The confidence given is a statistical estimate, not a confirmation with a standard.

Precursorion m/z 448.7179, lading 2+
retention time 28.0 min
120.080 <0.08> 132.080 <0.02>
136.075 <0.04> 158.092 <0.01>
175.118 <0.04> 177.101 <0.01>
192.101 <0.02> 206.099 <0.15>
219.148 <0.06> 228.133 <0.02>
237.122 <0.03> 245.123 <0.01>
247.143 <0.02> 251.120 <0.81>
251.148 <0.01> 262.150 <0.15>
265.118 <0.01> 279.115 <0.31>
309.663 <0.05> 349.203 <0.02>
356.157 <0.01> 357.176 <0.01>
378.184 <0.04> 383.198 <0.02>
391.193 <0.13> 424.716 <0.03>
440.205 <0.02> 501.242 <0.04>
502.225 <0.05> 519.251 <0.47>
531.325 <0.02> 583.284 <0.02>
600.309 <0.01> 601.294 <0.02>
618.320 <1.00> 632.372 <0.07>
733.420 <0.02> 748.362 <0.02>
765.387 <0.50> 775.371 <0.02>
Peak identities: 175.118 is y1 +R | 262.150 is y2 +S | 391.193 is y3 +E | 519.251 is y4 +Q | 618.320 is y5 +V | 309.663 is y5(2+) | 765.387 is y6 +F | 383.198 is y6(2+) | 279.115 is b2 +MF | 378.184 is b3 +V | 158.092 is y1-17 | 245.123 is y2-17 | 501.242 is y4-18 | 502.225 is y4-17 | 600.309 is y5-18 | 601.294 is y5-17 | 748.362 is y6-17 | 251.120 is a2 | 440.205 is parent-17(2+) | 219.148 is internal FV-28 | 228.133 is internal VQ | 247.143 is internal FV | 357.176 is internal VQE | 120.080 is imm F
Candidates, best first:
#1 MFVQESR | secure, 99%
Chemical formula: C38H61N11O12S
Monoisotopic mass: 895.4222 Da
Precursor mass error: -1.0 ppm
Bonds covered: 6 of 6
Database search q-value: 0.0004

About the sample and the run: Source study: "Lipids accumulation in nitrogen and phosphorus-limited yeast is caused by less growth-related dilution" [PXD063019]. The study's record names Yarrowia lipolytica and Rhodotorula toruloides. Recorded for this sample: strain: IFO0880; material: cells; method: label-free data-dependent acquisition, Orbitrap Fusion Lumos. The enzyme used for digestion was trypsin. Frag. method: HCD.